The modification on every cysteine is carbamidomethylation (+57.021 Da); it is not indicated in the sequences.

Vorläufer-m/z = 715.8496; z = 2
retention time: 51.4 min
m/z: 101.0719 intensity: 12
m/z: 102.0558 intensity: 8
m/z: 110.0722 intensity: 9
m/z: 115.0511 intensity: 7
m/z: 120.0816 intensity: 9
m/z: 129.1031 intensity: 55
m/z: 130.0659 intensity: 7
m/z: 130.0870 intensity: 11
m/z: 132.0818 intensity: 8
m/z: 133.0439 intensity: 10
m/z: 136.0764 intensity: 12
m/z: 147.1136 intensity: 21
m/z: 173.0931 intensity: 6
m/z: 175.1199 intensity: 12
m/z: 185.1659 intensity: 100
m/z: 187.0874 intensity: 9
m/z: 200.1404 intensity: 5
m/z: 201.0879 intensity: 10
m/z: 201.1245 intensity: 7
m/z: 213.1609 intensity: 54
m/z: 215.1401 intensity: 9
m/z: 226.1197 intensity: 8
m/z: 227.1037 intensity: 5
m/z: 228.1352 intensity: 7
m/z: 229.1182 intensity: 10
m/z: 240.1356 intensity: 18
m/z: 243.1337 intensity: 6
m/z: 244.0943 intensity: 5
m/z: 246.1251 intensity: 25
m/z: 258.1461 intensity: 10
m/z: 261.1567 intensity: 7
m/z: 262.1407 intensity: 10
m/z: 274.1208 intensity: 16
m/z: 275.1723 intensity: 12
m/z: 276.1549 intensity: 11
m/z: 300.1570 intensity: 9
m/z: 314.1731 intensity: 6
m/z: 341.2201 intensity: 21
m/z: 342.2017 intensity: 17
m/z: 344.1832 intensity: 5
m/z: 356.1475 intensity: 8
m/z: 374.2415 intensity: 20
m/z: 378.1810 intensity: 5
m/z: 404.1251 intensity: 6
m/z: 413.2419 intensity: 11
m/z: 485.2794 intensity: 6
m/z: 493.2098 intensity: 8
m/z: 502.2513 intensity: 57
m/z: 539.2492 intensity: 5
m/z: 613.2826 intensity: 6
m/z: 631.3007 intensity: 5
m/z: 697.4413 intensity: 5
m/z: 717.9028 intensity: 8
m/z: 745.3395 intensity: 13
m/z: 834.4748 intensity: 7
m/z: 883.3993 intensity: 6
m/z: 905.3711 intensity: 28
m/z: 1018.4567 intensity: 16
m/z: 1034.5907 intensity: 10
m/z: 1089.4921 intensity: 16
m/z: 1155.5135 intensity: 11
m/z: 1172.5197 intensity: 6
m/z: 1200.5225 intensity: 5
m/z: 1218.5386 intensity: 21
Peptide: LVEALCNEPEEK 99%
PTMs: only the fixed ones; Chemical formula: C60H99N15O23S; Intensity explained: 64%; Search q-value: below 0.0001; Protein match: Small ribosomal subunit protein eS12 (RPS12, Q5ADQ6); Location: 74-85; Neutral mass: 1429.685 Da; Stretches of unproven order: L1-V2, P9-E10
Peak annotations: 185.1659 (a2), 502.2513 (y4), 129.1031 (y1-H2O), 213.1609 (b2), 905.3711 (y7), 1218.5386 (y10), 147.1136 (y1), 342.2017 (b3), 1018.4567 (y8), 1089.4921 (y9), 274.1208 (int LC), 745.3395 (y6), 413.2419 (b4), 130.0870 (y1-NH3), 276.1549 (y2), 258.1461 (y2-H2O), 229.1182 (int VE), 201.0879 (int EA), 133.0439 (immonium C(cam)), 300.1570 (int VEA), 102.0558 (immonium E), 356.1475 (int EPE), 201.1245 (int VE-CO), 404.1251 (int CNE), 314.1731 (int EAL), 613.2826 (y5-H2O), 173.0931 (int EA-CO), 227.1037 (int EP), 1200.5225 (y10-H2O), 244.0943 (int NE), 631.3007 (y5)

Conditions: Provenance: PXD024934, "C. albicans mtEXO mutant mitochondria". The sample comes from Candida albicans. Sample conditions: material: isolated mitochondria; extract: FASP trypsin digest. The peptides come from proteins digested with trypsin. Spectra were acquired by HCD fragmentation; the instrument was LTQ Orbitrap Elite.